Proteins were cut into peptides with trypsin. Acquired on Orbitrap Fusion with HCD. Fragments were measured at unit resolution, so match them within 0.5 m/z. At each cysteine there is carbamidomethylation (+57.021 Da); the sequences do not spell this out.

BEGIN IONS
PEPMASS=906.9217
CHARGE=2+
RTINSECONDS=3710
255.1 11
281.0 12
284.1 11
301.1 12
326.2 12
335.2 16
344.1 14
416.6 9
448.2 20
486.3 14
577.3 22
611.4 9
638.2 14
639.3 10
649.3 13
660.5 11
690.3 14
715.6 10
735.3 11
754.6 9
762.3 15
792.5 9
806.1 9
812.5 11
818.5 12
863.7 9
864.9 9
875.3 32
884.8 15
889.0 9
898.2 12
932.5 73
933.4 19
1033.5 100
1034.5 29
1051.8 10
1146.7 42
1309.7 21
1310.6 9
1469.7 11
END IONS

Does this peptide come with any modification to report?
No reportable modification.

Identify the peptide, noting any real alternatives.
GGASACYLTGGGALEICR
Probability: 99%

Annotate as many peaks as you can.
- b4-18, 255.1
- b5-18, 326.2
- y2, 335.2
- b5, 344.1
- y3, 448.2
- b6-18, 486.3
- y4, 577.3
- b7-18, 649.3
- y5, 690.3
- y13^2, 735.3
- b8-18, 762.3
- y7, 818.5
- y8, 875.3
- parent-18^2, 898.2
- y9, 932.5
- y9 isotope, 933.4
- y10, 1033.5
- y10 isotope, 1034.5
- y11, 1146.7
- y12, 1309.7
- y12 isotope, 1310.6
- y13, 1469.7